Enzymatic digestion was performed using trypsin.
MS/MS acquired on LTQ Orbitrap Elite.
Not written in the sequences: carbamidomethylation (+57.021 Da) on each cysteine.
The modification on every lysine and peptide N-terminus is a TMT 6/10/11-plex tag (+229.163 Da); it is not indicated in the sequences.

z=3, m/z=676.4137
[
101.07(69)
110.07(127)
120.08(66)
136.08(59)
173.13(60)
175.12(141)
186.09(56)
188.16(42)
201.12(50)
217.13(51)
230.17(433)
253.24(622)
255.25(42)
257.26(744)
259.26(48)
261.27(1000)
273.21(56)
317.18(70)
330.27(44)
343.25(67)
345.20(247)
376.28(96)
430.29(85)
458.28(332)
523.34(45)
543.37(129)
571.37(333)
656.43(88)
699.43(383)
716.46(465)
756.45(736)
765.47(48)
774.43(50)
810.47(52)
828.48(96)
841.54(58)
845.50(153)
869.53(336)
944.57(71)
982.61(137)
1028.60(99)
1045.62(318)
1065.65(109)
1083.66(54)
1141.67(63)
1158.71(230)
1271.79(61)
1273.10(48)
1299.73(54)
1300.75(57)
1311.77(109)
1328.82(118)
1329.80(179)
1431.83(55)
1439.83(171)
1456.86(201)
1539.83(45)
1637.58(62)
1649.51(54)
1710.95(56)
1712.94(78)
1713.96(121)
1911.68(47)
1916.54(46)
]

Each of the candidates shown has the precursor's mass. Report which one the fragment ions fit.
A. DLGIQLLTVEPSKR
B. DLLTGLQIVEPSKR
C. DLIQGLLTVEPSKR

C, i.e. DLIQGLLTVEPSKR. Looking at matched b and y ions, we get 14 for A, 10 for B and 18 for C.

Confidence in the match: very high, 99%
Identified fragments: 101.07 (immonium Q), 173.13 (int(TV-CO)), 175.12 (y1+), 186.09 (int(QG)), 201.12 (int(TV)), 230.17 (intact tag), 345.20 (b1+), 430.29 (a2+), 458.28 (b2+), 543.37 (a3+), 571.37 (b3+), 699.43 (b4+), 716.46 (y4+), 756.45 (b5+), 828.48 (y5-NH3+), 841.54 (a6+), 845.50 (y5+), 869.53 (b6+), 944.57 (y6+), 982.61 (b7+), 1028.60 (y7-NH3+), 1045.62 (y7+), 1065.65 (b8-H2O+), 1083.66 (b8+), 1141.67 (y8-NH3+), 1158.71 (y8+), 1271.79 (y9+), 1311.77 (b10+), 1328.82 (y10+), 1439.83 (y11-NH3+), 1456.86 (y11+)